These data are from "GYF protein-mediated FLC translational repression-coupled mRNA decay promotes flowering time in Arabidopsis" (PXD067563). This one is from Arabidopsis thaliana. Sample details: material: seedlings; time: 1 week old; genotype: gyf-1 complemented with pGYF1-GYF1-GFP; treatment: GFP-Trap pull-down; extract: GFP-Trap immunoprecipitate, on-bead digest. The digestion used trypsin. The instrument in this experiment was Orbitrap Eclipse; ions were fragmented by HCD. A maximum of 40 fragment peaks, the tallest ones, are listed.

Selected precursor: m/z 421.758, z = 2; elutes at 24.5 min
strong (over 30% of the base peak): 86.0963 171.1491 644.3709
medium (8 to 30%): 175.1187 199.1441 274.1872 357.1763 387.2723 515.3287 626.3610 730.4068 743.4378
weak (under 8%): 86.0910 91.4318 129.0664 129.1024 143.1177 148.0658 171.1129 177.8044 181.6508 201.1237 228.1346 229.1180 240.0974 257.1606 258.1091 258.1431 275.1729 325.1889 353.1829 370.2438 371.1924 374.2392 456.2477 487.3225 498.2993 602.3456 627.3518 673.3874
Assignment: VVEQLVR, probability 99%
PTMs: none; Matched intensity: 81%; Bonds covered: 6 of 6
Peak identities: 175.1187 -> y1, 274.1872 -> y2, 387.2723 -> y3, 515.3287 -> y4, 644.3709 -> y5, 743.4378 -> y6, 199.1441 -> b2, 456.2477 -> b4, 257.1606 -> y2-NH3, 370.2438 -> y3-NH3, 498.2993 -> y4-NH3, 626.3610 -> y5-H2O, 627.3518 -> y5-NH3, 171.1491 -> a2, 201.1237 -> internal VE-CO, 229.1180 -> internal VE, 240.0974 -> internal EQ-H2O, 258.1091 -> internal EQ, 353.1829 -> internal EQL-H2O, 371.1924 -> internal EQL, 86.0963 -> immonium L/I
Looks chimeric with: LGADIVQK [z=2] - 171.1129 -> b2, 275.1729 -> y2, 357.1763 -> b4, 374.2392 -> y3, 487.3225 -> y4, 602.3456 -> y5, 673.3874 -> y6, 730.4068 -> y7